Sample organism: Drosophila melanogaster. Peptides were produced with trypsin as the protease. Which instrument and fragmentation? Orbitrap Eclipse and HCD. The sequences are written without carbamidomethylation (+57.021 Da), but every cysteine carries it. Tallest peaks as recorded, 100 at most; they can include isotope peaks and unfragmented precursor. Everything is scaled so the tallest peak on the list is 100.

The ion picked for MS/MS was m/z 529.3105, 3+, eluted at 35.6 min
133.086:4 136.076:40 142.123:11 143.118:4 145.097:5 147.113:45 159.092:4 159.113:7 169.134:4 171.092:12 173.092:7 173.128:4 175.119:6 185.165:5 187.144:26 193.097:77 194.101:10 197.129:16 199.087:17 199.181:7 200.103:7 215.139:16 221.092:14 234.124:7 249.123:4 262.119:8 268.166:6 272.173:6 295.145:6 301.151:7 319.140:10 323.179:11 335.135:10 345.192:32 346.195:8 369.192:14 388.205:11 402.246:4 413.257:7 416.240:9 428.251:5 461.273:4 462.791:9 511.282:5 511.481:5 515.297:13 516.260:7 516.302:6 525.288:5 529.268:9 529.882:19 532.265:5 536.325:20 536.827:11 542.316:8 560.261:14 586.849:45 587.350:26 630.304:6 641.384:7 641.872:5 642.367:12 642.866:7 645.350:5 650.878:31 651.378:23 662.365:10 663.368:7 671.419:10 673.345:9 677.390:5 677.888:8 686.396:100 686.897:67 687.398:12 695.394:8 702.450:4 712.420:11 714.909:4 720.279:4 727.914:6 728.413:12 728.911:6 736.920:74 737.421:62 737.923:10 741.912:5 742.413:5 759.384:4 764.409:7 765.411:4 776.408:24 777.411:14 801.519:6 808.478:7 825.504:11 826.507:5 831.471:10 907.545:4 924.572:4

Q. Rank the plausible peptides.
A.
1) ITAQTFVIAVGGRPR: almost certain

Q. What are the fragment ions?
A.
y1 +R 175.119
y2 +P 272.173
y5 +GGR 542.316
y6 +V 641.384
y7 +A 712.420
y8 +I 825.504
y8 2+ 413.257
y9 +V 924.572
y9 2+ 462.791
y10 2+ +F 536.325
y11 2+ +T 586.849
y12 2+ +Q 650.878
y13 2+ +A 686.396
y14 2+ +T 736.920
b2 +IT 215.139
y5-NH3 525.288
y7-NH3 695.394
y8-NH3 808.478
y9-NH3 907.545
y12-H2O 2+ 641.872
y12-NH3 2+ 642.367
y13-H2O 2+ 677.390
y13-NH3 2+ 677.888
y14-H2O 2+ 727.914
y14-NH3 2+ 728.413
b2-H2O 197.129
b3-H2O 268.166
a2 187.144
internal TA-CO 145.097
internal TA 173.092
internal AQ 200.103
internal TF 249.123
internal TAQ 301.151
internal TFVI 461.273
y10 2+ iso1 536.827
y11 2+ iso1 587.350
y12-NH3 2+ iso1 642.866
y12 2+ iso1 651.378
y13 2+ iso1 686.897
y13 2+ iso2 687.398
y14-NH3 2+ iso1 728.911
y14 2+ iso1 737.421
y14 2+ iso2 737.923
y8 iso1 826.507

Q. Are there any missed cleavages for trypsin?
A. None were missed.

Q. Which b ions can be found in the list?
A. b2.